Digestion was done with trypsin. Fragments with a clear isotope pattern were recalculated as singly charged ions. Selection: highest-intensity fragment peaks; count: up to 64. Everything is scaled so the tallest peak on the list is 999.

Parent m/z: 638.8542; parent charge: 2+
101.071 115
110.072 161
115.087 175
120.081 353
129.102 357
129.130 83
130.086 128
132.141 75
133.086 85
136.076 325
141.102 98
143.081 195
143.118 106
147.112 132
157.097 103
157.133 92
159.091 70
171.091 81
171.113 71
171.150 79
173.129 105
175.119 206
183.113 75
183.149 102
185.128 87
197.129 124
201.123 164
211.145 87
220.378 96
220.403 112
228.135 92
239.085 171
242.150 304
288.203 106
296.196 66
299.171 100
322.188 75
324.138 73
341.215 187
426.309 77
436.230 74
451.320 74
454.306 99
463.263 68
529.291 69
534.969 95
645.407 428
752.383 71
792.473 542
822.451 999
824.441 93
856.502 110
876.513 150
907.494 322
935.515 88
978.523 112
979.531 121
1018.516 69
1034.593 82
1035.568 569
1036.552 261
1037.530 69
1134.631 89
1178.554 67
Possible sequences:
1. AAVGADFPIIFR [confident, 99%]
Calculated monoisotopic mass: 1275.6976 Da; Matched intensity: 31%; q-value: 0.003; Neutral mass: 1275.694 Da
Ion assignments:
115.087 → a2
120.081 → F immonium
143.081 → b2
175.119 → y1
228.135 → internal AVG
242.150 → b3
299.171 → b4
322.188 → y2
645.407 → y5
792.473 → y6
1035.568 → y9
1134.631 → y10